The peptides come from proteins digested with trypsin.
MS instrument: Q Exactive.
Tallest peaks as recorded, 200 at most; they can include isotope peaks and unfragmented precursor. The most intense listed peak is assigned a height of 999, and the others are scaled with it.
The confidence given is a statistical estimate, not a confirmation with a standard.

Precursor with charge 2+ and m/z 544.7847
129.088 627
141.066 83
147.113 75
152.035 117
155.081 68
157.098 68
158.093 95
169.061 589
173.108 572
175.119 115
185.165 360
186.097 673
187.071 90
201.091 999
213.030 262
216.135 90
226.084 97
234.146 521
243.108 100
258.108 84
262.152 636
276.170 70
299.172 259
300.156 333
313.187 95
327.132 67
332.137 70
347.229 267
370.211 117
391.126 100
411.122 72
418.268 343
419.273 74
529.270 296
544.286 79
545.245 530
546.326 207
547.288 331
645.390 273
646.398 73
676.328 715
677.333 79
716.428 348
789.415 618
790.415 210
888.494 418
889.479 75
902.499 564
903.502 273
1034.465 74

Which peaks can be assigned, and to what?
175.119 is y1 +R, 262.152 is y2 +S, 547.288 is y5 +AVD, 676.328 is y6 +E, 789.415 is y7 +I, 888.494 is y8 +V, 201.091 is b2 +AE, 300.156 is b3 +V, 158.093 is y1-NH3, 529.270 is y5-H2O, 677.333 is y6 iso1, 790.415 is y7 iso1

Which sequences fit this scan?
- AEVIEAVDSR [0.99]

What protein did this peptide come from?
Glycosyl transferase, family 25 (BruAb1_0347, Q57F37), residues 31 to 40.

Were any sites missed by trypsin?
Zero.